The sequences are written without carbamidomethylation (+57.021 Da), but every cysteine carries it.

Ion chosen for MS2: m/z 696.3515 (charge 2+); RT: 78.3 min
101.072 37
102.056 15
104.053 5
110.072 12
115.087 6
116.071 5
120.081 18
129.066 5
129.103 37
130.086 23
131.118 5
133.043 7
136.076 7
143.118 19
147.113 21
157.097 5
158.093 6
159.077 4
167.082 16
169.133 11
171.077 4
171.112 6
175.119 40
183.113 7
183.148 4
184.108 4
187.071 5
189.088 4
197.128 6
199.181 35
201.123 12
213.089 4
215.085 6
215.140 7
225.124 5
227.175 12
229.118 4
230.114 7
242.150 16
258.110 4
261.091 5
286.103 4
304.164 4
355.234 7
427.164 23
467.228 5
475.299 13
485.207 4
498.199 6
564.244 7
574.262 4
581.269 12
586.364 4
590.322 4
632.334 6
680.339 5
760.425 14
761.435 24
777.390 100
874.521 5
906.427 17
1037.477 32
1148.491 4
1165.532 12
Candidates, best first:
#1 LLQMEPVNYER (high)
Modified residues: none
Elemental formula: C61H98N16O19S
Matched intensity: 51%
Bond coverage: 9 of 10
Observed mass: 1390.688 Da
Ion assignments:
  101.072 imm Q
  102.056 imm E
  104.053 imm M
  136.076 imm Y
  158.093 y1-NH3
  169.133 int. PV-CO
  175.119 y1
  197.128 int. PV
  199.181 a2
  227.175 b2
  242.150 int. LQ
  261.091 int. ME
  304.164 y2
  355.234 b3
  467.228 y3
  564.244 y4-NH3
  574.262 y9-H2O 2+
  581.269 y4
  680.339 y5
  777.390 y6
  906.427 y7
  1037.477 y8
  1165.532 y9

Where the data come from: Species: Homo sapiens. Conditions of this sample: strain: normal human dermal fibroblasts; material: cells; treatment: interleukin-1beta + dexamethasone; extract: cytoplasmic proteins; method: shotgun proteomics, Q Exactive. Ion dissociation was performed by HCD.